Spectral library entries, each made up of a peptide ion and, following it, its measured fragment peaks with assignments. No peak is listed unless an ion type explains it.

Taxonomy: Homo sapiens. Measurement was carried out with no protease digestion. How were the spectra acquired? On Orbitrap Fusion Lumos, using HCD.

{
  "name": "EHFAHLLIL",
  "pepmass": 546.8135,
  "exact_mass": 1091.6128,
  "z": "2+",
  "mass": [110.071, 120.081, 132.102, 219.113, 227.175, 239.114, 245.186, 249.098, 251.151, 267.109, 302.635, 311.640, 356.172, 359.177, 368.182, 414.177, 415.720, 424.724, 469.256, 481.266, 485.213, 594.280, 604.262, 622.273, 707.364, 717.347, 735.357, 820.446, 826.521, 830.436, 848.441, 943.513, 961.522],
  "RelativeIntensity": [11, 53, 29, 15, 13, 11, 42, 18, 9, 23, 9, 22, 7, 43, 100, 6, 31, 72, 14, 12, 8, 9, 30, 64, 13, 36, 72, 11, 6, 61, 70, 6, 9],
  "label": ["immonium H", "immonium F", "y_1", "internal FA", "y_2-H2O", "a_2", "y_2", "b_2-H2O", "internal HL", "b_2", "b_5-H2O++", "b_5++", "internal HFA", "b_6-H2O++", "b_6++", "b_3", "b_7-H2O++", "b_7++", "internal FAHL", "b_8++", "b_4", "a_5", "b_5-H2O", "b_5", "a_6", "b_6-H2O", "b_6", "a_7", "y_7", "b_7-H2O", "b_7", "b_8-H2O", "b_8"]
}
ID confidence: 99%

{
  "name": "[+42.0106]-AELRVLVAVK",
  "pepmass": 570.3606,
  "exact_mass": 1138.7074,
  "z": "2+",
  "mass": [129.102, 130.086, 143.118, 147.113, 171.113, 246.181, 317.219, 328.186, 362.721, 412.255, 416.288, 447.774, 449.316, 512.282, 611.354, 628.439, 696.439, 724.437, 795.507, 823.505, 866.545, 894.541, 965.614, 993.610],
  "RelativeIntensity": [37, 15, 4, 38, 2, 17, 12, 4, 6, 8, 3, 3, 12, 5, 10, 3, 2, 15, 7, 45, 9, 100, 21, 61],
  "label": ["y_1-H2O", "y_1-NH3", "internal VA-CO", "y_1", "internal VA", "y_2", "y_3", "a_3", "b_6++", "b_7++", "y_4", "b_8++", "y_8++", "b_4", "b_5", "y_6", "a_6", "b_6", "a_7", "b_7", "a_8", "b_8", "a_9", "b_9"]
}
ID confidence: 99%

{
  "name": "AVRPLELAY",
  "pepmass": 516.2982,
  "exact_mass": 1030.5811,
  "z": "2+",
  "mass": [136.076, 143.118, 157.134, 171.113, 182.081, 183.149, 185.128, 211.144, 243.134, 253.118, 327.214, 333.700, 340.187, 390.242, 425.760, 453.271, 496.286, 509.355, 537.351, 638.397, 666.394, 751.485, 762.452, 779.478, 822.520, 832.505, 850.515, 861.482],
  "RelativeIntensity": [27, 4, 4, 3, 78, 3, 4, 2, 1, 25, 8, 7, 3, 9, 4, 1, 1, 2, 6, 6, 97, 17, 1, 100, 35, 1, 98, 5],
  "label": ["immonium Y", "a_2", "internal LA-CO", "b_2", "y_1", "internal PL-CO", "internal LA", "internal PL", "internal LE", "y_2", "b_3", "b_6++", "internal PLE", "b_7++", "b_8++", "internal PLEL", "internal RPLE", "a_5", "b_5", "a_6", "b_6", "a_7", "b_7-NH3", "b_7", "a_8", "b_8-H2O", "b_8", "y_7"]
}
ID confidence: 99%

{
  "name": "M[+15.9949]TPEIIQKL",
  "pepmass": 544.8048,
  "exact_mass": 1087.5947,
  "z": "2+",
  "mass": [132.102, 185.092, 221.095, 249.090, 260.197, 340.186, 370.245, 371.228, 388.255, 420.763, 453.271, 462.280, 501.339, 512.803, 535.799, 570.259, 581.329, 614.423, 683.341, 709.424, 743.465, 811.399, 823.489, 840.520],
  "RelativeIntensity": [14, 10, 43, 42, 25, 17, 12, 8, 13, 30, 11, 9, 16, 7, 16, 5, 17, 12, 8, 14, 10, 7, 5, 100],
  "label": ["y_1", "b_2-CH4SO", "a_2", "b_2", "y_2", "internal PEI", "y_3-H2O", "y_3-NH3", "y_3", "y_7++", "internal PEII", "y_8-H2O++", "y_4", "precursor-CH4SO++", "precursor-H2O++", "b_5-H2O", "internal PEIIQ", "y_5", "b_6-H2O", "internal PEIIQK", "y_6", "b_7-H2O", "y_7-NH3", "y_7"]
}
ID confidence: 99%

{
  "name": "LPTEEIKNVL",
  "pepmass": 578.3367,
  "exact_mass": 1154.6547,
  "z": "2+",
  "mass": [132.102, 183.149, 211.144, 231.170, 327.201, 342.214, 360.140, 454.247, 455.298, 457.192, 463.253, 473.264, 473.307, 512.787, 521.793, 542.284, 570.277, 586.392, 655.366, 683.364, 698.374, 715.436, 811.456, 827.451, 844.478, 907.487, 908.480, 925.505, 945.526, 1024.572, 1025.556, 1042.580],
  "RelativeIntensity": [17, 31, 19, 11, 14, 8, 10, 5, 6, 17, 6, 5, 19, 21, 100, 6, 32, 13, 6, 18, 9, 12, 20, 6, 21, 7, 8, 11, 36, 8, 9, 15],
  "label": ["y_1", "a_2", "b_2", "y_2", "y_3-H2O", "internal KNV", "internal TEE", "b_8-H2O++", "y_4-H2O", "internal PTEE", "b_8++", "y_8++", "y_4", "b_9++", "y_9++", "a_5", "b_5", "y_5", "a_6", "b_6", "internal PTEEIK", "y_6", "b_7", "y_7-NH3", "y_7", "b_8-H2O", "b_8-NH3", "b_8", "y_8", "b_9", "y_9-NH3", "y_9"]
}
ID confidence: 99%